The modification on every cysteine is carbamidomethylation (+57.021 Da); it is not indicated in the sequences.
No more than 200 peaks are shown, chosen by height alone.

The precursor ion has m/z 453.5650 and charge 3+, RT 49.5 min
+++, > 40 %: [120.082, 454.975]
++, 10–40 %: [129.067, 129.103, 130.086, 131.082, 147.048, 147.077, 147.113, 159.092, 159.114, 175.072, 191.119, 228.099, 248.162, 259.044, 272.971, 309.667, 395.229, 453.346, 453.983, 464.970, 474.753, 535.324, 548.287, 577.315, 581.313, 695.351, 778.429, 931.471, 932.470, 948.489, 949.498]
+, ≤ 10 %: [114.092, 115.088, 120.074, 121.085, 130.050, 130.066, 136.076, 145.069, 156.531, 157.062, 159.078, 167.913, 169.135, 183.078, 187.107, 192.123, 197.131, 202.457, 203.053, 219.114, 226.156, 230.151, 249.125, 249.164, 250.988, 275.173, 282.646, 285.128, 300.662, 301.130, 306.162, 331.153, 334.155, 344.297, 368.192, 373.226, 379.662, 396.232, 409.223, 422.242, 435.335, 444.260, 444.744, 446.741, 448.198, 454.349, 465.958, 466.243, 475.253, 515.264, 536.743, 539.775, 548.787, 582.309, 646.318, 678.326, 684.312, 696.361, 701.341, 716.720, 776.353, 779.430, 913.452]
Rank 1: SSAFGTLNWFTK, 99%
Mods: none | Chemical formula: C64H91N15O18 | Calculated monoisotopic mass: 1357.6667 Da | Cleavages seen: 6 of 11 | Source protein: Anoctamin-6 (ANO6, Q4KMQ2) | Observed mass: 1357.673 Da | Residues the ladder does not order: A3-L7
What each peak is:
* 120.082 = Imm-F
* 147.077 = a2
* 948.489 = y8-H2O
* 695.351 = y5
* 581.313 = y4
* 175.072 = b2
* 248.162 = y2
* 159.092 = Imm-W
* 191.119 = int(AF-CO)
* 395.229 = y3
* 474.753 = y8-H2O²⁺
* 147.113 = y1
* 949.498 = y8-H2O M+1
* 131.082 = int(SA-CO)
* 129.103 = y1-H2O
* 228.099 = b3-H2O
* 548.287 = y9-H2O²⁺
* 130.086 = y1-NH3
* 696.361 = y5 M+1
* 157.062 = b2-H2O
* 646.318 = b7-H2O
* 282.646 = y4-NH3²⁺
* 678.326 = y5-NH3
* 159.078 = int(SA)
* 475.253 = y8-H2O²⁺ M+1
* 230.151 = y2-H2O
* 548.787 = y9-H2O²⁺ M+1
* 334.155 = int(WF)
* 396.232 = y3 M+1
* 515.264 = int(TLNW)
* 121.085 = Imm-F M+1
* 448.198 = int(NWF)
* 219.114 = int(AF)
* 301.130 = int(NW)
* 249.164 = y2 M+1
* 306.162 = int(WF-CO)
* 192.123 = int(AF-CO) M+1
* 249.125 = int(FT)

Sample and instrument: The sample material stems from Homo sapiens. Protease: trypsin. Frag. method: HCD.